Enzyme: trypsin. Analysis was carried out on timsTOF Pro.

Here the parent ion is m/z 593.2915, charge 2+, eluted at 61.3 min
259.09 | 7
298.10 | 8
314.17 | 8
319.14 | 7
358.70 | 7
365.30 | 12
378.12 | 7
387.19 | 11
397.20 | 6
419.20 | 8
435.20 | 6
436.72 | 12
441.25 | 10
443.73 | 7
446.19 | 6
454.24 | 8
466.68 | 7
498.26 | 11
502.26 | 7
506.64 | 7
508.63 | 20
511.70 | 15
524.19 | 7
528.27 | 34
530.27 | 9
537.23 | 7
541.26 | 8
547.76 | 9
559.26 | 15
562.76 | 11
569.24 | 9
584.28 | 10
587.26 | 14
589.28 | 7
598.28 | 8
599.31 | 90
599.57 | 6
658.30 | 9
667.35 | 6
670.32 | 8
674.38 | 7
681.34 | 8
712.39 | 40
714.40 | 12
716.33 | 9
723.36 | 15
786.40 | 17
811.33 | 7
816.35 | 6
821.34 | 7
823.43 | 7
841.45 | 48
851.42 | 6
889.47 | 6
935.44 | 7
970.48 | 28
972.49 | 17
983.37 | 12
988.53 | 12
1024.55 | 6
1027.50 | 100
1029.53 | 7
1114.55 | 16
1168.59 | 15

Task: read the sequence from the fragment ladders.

The precursor at m/z 593.2915 with charge 2+ has a neutral mass of 1184.568 Da.

y ladder from the C-terminus, baseline water + proton = 19.018:
y? 441.25: +422.23 = unidentified residues
y? 528.27: +87.02 = S
y? 599.31: +71.04 = A
y? 712.39: +113.08 = L/I
y? 841.45: +129.06 = maybe E
y? 970.48: +129.03 = E
y? 1027.50: +57.02 = G
y? 1114.55: +87.05 = S
Spacing between the final y ion and MH+: 71.03 = A

b series, read from the N-terminus, starting from a proton (1.007):
b? 587.26: +586.25 = unidentified residues
b? 658.30: +71.04 = A

Reading, N- to C-terminus: ASGE[gap 129.06]LAS[gap 422.23] (unresolved stretches are given as masses). L stands for leucine or isoleucine, which have the same mass.

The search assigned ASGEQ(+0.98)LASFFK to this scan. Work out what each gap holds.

129.06 Da is Q(+0.98), whose residues add up to 129.043.
422.23 Da is FFK, whose residues add up to 422.232.
The whole peptide comes to 1184.571 Da, against 1184.568 measured.

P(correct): 99%
Assigned peaks: {"259.09": "internal EQ(+0.98)", "314.17": "internal Q(+0.98)LA", "441.25": "y3", "528.27": "y4", "569.24": "b6-18", "584.28": "p-18^2", "587.26": "b6", "599.31": "y5", "658.30": "b7", "712.39": "y6", "823.43": "y7-18", "841.45": "y7", "970.48": "y8", "1027.50": "y9", "1114.55": "y10"}